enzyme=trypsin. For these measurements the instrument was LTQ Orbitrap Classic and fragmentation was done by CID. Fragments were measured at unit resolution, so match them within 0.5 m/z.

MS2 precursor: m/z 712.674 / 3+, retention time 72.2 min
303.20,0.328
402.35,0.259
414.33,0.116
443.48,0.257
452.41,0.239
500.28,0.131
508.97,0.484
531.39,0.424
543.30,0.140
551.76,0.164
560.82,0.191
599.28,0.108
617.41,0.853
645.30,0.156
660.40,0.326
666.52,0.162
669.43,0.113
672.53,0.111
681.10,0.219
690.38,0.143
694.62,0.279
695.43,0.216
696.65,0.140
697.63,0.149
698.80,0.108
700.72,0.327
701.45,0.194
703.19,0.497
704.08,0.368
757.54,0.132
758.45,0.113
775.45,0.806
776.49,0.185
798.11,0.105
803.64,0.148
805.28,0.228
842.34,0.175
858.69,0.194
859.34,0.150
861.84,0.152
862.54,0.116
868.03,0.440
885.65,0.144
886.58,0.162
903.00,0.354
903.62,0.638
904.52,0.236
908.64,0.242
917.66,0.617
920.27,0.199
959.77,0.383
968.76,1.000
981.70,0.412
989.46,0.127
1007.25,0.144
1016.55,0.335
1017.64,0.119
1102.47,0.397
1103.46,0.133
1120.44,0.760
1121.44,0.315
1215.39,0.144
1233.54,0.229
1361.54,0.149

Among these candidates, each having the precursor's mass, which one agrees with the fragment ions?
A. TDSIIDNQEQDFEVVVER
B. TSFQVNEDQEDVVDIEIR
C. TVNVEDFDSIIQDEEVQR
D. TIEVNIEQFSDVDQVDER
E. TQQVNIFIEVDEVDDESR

The answer is C. Matched fragment ions of the b and y series: 6 for A, 3 for B, 20 for C, 4 for D and 1 for E.

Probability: 99%
Peaks accounted for: 303.20 (y2), 402.35 (y3), 414.33 (b4), 452.41 (y7++), 508.97 (y8++), 531.39 (y4), 543.30 (b5), 560.82 (b10++), 617.41 (b11++), 660.40 (y5), 666.52 (y11++), 672.53 (b12-H2O++), 775.45 (y6), 776.49 (y6 13C), 803.64 (b14++), 861.84 (y14++), 868.03 (b15++), 903.62 (y7), 904.52 (y7 13C), 908.64 (b16-H2O++), 917.66 (b16++), 968.76 (y16++), 981.70 (b17++), 989.46 (b9-H2O), 1016.55 (y8), 1017.64 (y8 13C), 1120.44 (b10), 1121.44 (b10 13C), 1233.54 (b11)